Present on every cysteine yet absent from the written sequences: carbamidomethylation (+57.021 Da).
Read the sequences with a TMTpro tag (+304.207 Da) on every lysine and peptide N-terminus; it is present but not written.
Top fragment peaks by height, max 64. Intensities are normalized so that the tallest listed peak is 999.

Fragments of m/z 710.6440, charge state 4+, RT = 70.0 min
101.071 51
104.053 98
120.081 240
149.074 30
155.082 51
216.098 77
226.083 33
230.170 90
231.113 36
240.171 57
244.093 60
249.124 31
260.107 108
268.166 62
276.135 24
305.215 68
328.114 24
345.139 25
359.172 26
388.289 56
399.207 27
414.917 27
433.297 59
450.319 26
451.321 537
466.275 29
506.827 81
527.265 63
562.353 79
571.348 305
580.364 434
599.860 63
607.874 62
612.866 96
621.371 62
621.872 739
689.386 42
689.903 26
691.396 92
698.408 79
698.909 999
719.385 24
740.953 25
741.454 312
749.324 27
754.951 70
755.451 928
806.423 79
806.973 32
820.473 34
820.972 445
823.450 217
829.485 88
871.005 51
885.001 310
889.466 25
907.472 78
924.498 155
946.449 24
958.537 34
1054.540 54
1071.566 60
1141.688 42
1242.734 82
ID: QKFETPGIMQFTNEEK
Confidence in the match: high
Modifications: only the fixed ones
Formula: C109[13C]21H206N24[15N]6O37S
Mass error: +2.2 ppm
Bond coverage: 12 of 15
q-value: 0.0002
Species: Mus musculus
Observed mass: 2838.547 Da
Assigned peaks:
101.071,Imm-Q
104.053,Imm-M
120.081,Imm-F
155.082,int PG
216.098,int TN
226.083,int NE-H2O
231.113,int FT-H2O
244.093,int NE
249.124,int FT
260.107,int MQ
268.166,int PGI
276.135,int QF
305.215,cleaved tag
345.139,int TNE
399.207,int PGIM
433.297,b2^2
451.321,y1
506.827,b3^2
527.265,int PGIMQ
562.353,y2-H2O
571.348,b4^2
580.364,y2
612.866,b5-H2O^2
621.872,b5^2
689.903,b7-H2O^2
691.396,y3-H2O
698.909,b7^2
755.451,b8^2
806.423,y4-NH3
820.972,b9^2
823.450,y4
885.001,b10^2
907.472,y5-NH3
924.498,y5
958.537,b11^2
1054.540,y6-NH3
1071.566,y6
1141.688,b4
1242.734,b5

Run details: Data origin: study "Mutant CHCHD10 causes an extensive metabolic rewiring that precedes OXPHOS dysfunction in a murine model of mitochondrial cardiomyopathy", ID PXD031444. The sample comes from Mus musculus. Sample details: material: heart. Enzyme used for proteolysis: trypsin. Instrument: Orbitrap Fusion Lumos; fragmentation: HCD.